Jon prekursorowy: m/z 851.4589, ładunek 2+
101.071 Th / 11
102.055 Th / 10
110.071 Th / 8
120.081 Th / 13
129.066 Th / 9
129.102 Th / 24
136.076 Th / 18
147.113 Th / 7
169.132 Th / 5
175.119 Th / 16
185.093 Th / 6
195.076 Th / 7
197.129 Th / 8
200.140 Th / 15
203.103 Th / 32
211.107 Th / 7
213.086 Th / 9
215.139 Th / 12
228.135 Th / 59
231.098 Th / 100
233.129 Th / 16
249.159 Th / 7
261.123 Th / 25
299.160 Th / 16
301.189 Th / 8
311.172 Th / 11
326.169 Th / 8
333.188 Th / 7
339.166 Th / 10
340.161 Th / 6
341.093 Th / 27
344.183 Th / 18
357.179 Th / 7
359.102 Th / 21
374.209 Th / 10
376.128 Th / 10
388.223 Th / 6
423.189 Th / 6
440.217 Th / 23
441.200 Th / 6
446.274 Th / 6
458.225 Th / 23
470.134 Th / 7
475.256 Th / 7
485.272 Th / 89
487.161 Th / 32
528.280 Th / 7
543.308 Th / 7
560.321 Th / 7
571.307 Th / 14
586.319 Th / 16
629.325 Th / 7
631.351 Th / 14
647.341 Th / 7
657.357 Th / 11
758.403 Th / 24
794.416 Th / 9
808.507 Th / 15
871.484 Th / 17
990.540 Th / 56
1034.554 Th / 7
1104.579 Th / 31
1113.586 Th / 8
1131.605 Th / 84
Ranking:
1. TEINLPYITATPSGPK [secure]
Theoretical neutral mass: 1700.8985 Da
Intensity explained: 66%
Measured neutral mass: 1700.903 Da
Residues the ladder does not order: T1-E2, G14-P15
Identified fragments: 102.055 [Imm-E]; 129.102 [y(1)-H2O]; 136.076 [Imm-Y]; 147.113 [y(1)]; 185.093 [int(PS)]; 197.129 [int(IT-H2O)]; 200.140 [int(IN-CO)]; 203.103 [a(2)]; 213.086 [b(2)-H2O]; 215.139 [int(IT)]; 228.135 [int(IN)]; 231.098 [b(2)]; 233.129 [int(PY-CO)]; 261.123 [int(PY)]; 301.189 [y(3)]; 326.169 [b(3)-H2O]; 339.166 [int(PSGP)]; 344.183 [b(3)]; 357.179 [int(EIN)]; 374.209 [int(LPY)]; 388.223 [y(4)]; 440.217 [b(4)-H2O]; 441.200 [b(4)-NH3]; 458.225 [b(4)]; 475.256 [int(PYIT)]; 485.272 [y(5)]; 571.307 [b(5)]; 586.319 [y(6)]; 647.341 [int(PYITAT)]; 657.357 [y(7)]; 758.403 [y(8)]; 871.484 [y(9)]; 1034.554 [y(10)]; 1113.586 [y(11)-H2O]; 1131.605 [y(11)]

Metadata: Peptides were generated by digestion with trypsin. How were the spectra acquired? On Q Exactive Plus, using HCD.